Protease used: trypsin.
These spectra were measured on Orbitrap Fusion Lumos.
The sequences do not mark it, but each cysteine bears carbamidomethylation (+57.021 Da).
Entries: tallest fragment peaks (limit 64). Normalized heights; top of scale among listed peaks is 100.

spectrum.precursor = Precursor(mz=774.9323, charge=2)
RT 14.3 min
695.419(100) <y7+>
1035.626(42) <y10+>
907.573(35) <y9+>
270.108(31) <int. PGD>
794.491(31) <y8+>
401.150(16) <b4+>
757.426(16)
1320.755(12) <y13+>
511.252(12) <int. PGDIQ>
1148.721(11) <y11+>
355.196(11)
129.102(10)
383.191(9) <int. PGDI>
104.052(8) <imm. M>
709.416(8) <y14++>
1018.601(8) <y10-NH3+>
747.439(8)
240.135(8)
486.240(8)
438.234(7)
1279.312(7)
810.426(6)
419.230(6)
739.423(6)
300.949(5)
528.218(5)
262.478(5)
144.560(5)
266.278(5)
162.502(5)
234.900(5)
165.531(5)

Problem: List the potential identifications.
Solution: {"MPGDIQLVPIGVGPR": "99%"}

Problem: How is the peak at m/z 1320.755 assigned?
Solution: m/z 1320.755 is assigned as y13+, that is, the last 13 residues (GDIQLVPIGVGPR), charge 1+.

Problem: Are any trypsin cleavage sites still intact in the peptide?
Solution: There are none.

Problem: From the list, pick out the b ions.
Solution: b4.